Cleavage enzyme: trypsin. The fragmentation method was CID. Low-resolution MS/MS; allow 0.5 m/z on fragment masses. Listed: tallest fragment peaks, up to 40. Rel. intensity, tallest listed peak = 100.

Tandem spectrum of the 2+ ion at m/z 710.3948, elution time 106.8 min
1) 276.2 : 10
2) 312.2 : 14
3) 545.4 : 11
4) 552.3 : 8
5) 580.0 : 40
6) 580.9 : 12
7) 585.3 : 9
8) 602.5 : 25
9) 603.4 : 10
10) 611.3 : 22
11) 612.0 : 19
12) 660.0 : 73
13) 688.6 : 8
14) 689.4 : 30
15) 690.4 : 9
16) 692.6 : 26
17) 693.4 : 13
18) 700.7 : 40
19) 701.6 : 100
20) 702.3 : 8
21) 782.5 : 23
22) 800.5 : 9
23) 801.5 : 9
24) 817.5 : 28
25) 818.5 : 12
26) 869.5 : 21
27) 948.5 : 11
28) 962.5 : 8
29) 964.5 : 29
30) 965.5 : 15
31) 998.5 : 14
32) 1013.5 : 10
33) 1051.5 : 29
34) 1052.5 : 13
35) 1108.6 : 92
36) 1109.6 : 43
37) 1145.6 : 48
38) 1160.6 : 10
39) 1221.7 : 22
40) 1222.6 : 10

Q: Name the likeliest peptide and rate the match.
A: {"TPIGSFQSSLAALK": "99%"}

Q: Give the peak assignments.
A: y7+ (689.4) | y8+ +Q (817.5) | y9+ +F (964.5) | y10+ +S (1051.5) | y11+ +G (1108.6) | y12+ +I (1221.7) | y12++ (611.3) | y13++ +P (660.0) | b3+ +TPI (312.2) | b12+ (1160.6) | b6-H2O+ (585.3) | b8-NH3+ (801.5) | y6+ or y12-H2O++ (602.5) | y8-NH3+ or b8-H2O+ (800.5) | precursor-H2O++ (701.6) | y7+ M+1 (690.4) | y9+ M+1 (965.5) | y10+ M+1 (1052.5) | y11+ M+1 (1109.6) | y12+ M+1 (1222.6)

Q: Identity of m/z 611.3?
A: m/z 611.3, ion y12++, the last 12 residues (IGSFQSSLAALK), charge 2+.

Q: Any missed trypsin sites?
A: Missed sites: 0.

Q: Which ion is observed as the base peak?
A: That's precursor-H2O++ at m/z 701.6, in other words the whole peptide after loss of water.

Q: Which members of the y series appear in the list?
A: y7, y8, y9, y10, y11, y12 and y13.